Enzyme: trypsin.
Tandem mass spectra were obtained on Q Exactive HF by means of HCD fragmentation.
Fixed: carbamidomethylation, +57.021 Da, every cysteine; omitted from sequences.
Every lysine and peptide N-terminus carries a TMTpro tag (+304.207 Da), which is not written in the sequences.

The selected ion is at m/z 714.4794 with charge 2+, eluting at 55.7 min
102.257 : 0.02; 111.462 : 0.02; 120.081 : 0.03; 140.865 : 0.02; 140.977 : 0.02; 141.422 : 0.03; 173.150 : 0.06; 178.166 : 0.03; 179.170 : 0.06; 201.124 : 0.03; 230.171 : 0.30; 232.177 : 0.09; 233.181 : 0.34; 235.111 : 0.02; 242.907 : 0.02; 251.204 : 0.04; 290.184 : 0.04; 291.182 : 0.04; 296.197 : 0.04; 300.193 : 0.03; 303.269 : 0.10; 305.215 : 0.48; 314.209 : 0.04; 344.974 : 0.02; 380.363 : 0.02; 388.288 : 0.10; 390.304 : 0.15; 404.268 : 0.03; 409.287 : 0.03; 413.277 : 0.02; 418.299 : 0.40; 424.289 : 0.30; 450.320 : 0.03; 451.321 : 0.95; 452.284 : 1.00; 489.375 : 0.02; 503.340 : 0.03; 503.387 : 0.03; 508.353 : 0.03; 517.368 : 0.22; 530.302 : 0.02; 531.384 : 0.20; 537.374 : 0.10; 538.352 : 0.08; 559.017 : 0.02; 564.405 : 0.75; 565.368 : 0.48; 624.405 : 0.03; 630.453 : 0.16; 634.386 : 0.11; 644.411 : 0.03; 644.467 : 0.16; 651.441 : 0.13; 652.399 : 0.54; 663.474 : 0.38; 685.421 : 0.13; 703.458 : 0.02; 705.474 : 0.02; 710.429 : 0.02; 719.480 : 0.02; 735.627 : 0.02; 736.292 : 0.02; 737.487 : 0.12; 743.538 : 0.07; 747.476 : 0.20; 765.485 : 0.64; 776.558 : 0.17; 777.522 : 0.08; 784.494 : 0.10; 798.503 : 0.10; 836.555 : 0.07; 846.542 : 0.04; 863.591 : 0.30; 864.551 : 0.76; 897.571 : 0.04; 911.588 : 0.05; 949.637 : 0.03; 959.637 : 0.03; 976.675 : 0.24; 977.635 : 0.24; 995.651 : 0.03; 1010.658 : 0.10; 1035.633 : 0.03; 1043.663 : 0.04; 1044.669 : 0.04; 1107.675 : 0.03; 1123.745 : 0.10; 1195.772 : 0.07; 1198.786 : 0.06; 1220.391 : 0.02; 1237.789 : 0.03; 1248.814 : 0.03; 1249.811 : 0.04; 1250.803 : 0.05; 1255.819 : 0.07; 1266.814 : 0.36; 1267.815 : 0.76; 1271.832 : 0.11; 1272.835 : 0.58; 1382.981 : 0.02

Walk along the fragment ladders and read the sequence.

The precursor ion (m/z 714.4794, charge 2+) has a neutral mass of 1426.944 Da.

Starting from water plus a proton (19.018), the y series reads from the C-terminus:
y1 451.321: +432.303 = K(+304.21)
y2 564.405: +113.084 = L/I
y3 663.474: +99.069 = V
y4 776.558: +113.084 = L/I
y5 863.591: +87.033 = S
y6 976.675: +113.084 = L/I
Final y -> MH+: 451.28 = F with the terminal +304.21

With a proton (1.007) as the starting point, the b ladder from the N-terminus reads:
b1 452.284: +451.277 = F with the terminal +304.21
b2 565.368: +113.084 = L/I
b3 652.399: +87.031 = S
b4 765.485: +113.086 = L/I
b5 864.551: +99.066 = V
b6 977.635: +113.084 = L/I
Remainder from the last b ion to MH+ minus water: 432.31 = K(+304.21)

The peptide FISLVLK is the match, with a theoretical mass of 1426.941 Da. The mass differences alone cannot distinguish L from I.

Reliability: very likely, 90%
Next best: FLSIVLK [long shot, 5%]
Marked peaks, assuming the first: 451.321 (y1), 564.405 (y2), 663.474 (y3), 776.558 (y4), 863.591 (y5), 976.675 (y6), 452.284 (b1), 565.368 (b2), 652.399 (b3), 765.485 (b4), 864.551 (b5), 977.635 (b6), 634.386 (b3-H2O), 747.476 (b4-H2O), 846.542 (b5-H2O), 424.289 (a1), 537.374 (a2), 624.405 (a3), 737.487 (a4), 836.555 (a5), 949.637 (a6), 705.474 (precursor-H2O^2), 201.124 (int. IS), 296.197 (int. ISL-H2O), 300.193 (int. SLV), 314.209 (int. ISL), 413.277 (int. ISLV), 120.081 (imm(F)), 305.215 (intact tag)